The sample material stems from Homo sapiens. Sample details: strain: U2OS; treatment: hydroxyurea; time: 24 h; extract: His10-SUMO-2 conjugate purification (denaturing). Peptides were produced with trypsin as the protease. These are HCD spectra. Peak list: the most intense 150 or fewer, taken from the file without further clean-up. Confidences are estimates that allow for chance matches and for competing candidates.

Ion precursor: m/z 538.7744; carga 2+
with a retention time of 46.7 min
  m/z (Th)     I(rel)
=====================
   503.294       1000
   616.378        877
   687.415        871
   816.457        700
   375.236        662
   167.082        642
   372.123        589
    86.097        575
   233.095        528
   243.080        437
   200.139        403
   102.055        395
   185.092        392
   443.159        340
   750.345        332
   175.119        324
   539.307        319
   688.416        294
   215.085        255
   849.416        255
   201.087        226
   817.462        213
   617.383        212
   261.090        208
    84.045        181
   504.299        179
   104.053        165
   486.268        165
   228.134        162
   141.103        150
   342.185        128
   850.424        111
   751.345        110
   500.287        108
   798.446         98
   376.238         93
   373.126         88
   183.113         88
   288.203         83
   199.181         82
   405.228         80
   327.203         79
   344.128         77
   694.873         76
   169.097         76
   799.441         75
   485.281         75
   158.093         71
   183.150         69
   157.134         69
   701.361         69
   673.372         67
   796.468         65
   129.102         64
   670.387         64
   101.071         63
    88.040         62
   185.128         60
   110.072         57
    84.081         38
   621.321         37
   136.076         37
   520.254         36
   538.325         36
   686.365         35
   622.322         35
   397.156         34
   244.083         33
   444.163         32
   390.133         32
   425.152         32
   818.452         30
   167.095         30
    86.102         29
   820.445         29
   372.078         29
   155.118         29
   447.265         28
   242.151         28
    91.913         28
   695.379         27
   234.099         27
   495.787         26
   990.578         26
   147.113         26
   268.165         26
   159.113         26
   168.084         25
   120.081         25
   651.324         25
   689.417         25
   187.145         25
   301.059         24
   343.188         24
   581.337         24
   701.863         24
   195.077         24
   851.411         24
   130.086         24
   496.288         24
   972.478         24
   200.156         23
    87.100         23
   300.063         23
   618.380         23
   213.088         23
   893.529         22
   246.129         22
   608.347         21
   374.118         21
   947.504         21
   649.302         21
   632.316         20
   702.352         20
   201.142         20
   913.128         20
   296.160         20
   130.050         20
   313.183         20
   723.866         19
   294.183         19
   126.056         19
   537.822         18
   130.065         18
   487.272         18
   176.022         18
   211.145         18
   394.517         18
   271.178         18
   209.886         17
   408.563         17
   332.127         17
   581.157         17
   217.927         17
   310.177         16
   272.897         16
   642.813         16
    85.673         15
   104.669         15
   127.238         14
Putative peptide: EMEALQSLR
Estimated confidence: 99%
Modifications: none
Elemental formula: C44H77N13O16S
Error: +1.0 ppm
Share of listed intensity explained: 62%
Bond coverage: 8 of 8
Protein match: Lysine-specific demethylase 5B (KDM5B, Q9UGL1)
Residues: 1152-1160
Organism: Homo sapiens
Fragment matches:
175.119,y1+
288.203,y2+
375.236,y3+
503.294,y4+
616.378,y5+
687.415,y6+
816.457,y7+
947.504,y8+
261.090,b2+
390.133,b3+
158.093,y1-NH3+
271.178,y2-NH3+
485.281,y4-H2O+
486.268,y4-NH3+
670.387,y6-NH3+
798.446,y7-H2O+
243.080,b2-H2O+
372.123,b3-H2O+
443.159,b4-H2O+
102.055,a1+
233.095,a2+
157.134,int AL-CO
185.128,int AL
201.087,int EA
242.151,int LQ
332.127,int MEA
84.045,immonium E-H2O
86.097,immonium L/I
101.071,immonium Q
104.053,immonium M
87.100,immonium L/I 13C
234.099,a2+ 13C
244.083,b2-H2O+ 13C
373.126,b3-H2O+ 13C
376.238,y3+ 13C
444.163,b4-H2O+ 13C
487.272,y4-NH3+ 13C
504.299,y4+ 13C
617.383,y5+ 13C
688.416,y6+ 13C
689.417,y6+ 13C2
817.462,y7+ 13C